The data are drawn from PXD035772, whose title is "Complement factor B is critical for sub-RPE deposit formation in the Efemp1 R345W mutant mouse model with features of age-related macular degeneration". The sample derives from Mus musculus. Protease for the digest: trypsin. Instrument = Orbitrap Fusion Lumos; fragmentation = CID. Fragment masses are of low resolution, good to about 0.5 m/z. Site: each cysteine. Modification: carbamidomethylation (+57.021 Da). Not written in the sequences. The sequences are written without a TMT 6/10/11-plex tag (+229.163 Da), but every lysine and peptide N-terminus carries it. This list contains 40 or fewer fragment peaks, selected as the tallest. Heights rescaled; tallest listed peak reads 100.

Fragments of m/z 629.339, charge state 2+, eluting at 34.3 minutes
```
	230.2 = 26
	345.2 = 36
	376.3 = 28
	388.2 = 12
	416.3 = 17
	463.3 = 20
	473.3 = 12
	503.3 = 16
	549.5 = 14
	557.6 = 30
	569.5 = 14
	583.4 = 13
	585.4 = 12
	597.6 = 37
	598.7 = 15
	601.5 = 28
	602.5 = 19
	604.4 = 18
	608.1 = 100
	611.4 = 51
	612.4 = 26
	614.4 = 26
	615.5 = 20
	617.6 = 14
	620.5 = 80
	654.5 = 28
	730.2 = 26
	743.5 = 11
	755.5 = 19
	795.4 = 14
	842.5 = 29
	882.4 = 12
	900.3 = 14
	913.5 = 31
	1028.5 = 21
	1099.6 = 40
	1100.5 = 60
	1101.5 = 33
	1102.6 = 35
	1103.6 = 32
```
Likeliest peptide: DASEYSK
How sure: probable
PTMs: only the fixed ones
Molecular formula: C49[13C]8H90N10[15N]2O19
Share of listed intensity explained: 31%
Cleavages seen: 5 of 6
Organism: Mus musculus
Stretches of unproven order: E4-Y5
Fragment annotation: 376.3 y1, 463.3 y2, 755.5 y4, 842.5 y5, 913.5 y6, 345.2 b1, 416.3 b2, 503.3 b3, 795.4 b5, 882.4 b6, 614.4 b4-H2O, 388.2 a2, 620.5 precursor-H2O^2